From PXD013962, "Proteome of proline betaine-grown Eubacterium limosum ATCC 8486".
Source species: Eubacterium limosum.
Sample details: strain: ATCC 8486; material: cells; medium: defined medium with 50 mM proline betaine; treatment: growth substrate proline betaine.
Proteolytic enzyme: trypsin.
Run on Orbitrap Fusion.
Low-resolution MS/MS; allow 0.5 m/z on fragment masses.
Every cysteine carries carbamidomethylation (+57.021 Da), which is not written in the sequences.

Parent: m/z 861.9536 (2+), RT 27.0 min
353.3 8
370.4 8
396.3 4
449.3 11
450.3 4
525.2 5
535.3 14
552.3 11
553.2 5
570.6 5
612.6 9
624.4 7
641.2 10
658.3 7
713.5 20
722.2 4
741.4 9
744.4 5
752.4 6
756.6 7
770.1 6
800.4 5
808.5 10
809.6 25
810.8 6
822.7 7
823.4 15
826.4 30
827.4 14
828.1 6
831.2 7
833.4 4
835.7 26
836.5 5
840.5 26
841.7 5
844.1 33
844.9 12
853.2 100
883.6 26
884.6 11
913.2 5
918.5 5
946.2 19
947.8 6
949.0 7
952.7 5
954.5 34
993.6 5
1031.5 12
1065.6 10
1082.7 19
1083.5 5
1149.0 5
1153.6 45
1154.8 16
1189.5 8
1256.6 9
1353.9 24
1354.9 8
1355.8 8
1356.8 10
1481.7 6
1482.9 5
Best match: QLQSIAQAGLTYSTNK
Confidence in the match: 0.99
Modified residues: none | Calculated mass: 1721.8948 Da | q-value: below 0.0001 | Observed mass: 1721.893 Da
Fragment annotation: 449.3: y4 | 612.6: y5 +Y | 713.5: y6 +T | 826.4: y7 +L | 883.6: y8 +G | 954.5: y9 +A | 1082.7: y10 +Q | 1153.6: y11 +A | 1353.9: y13 +SI | 1481.7: y14 +Q | 370.4: b3 +QLQ | 570.6: b5 +SI | 641.2: b6 +A | 840.5: b8 +QA | 808.5: y7-H2O | 1065.6: y10-NH3 | 353.3: b3-NH3 | 552.3: b5-H2O | 624.4: b6-NH3 | 752.4: b7-NH3 | 822.7: b8-H2O | 823.4: b8-NH3 | 993.6: b10-NH3 | 1256.6: b12-H2O | 741.4: a7 or y14++ | 853.2: precursor-H2O++ | 450.3: y4 13C | 553.2: b5-H2O 13C | 827.4: y7 13C | 884.6: y8 13C | 1083.5: y10 13C | 1154.8: y11 13C | 1354.9: y13 13C | 1482.9: y14 13C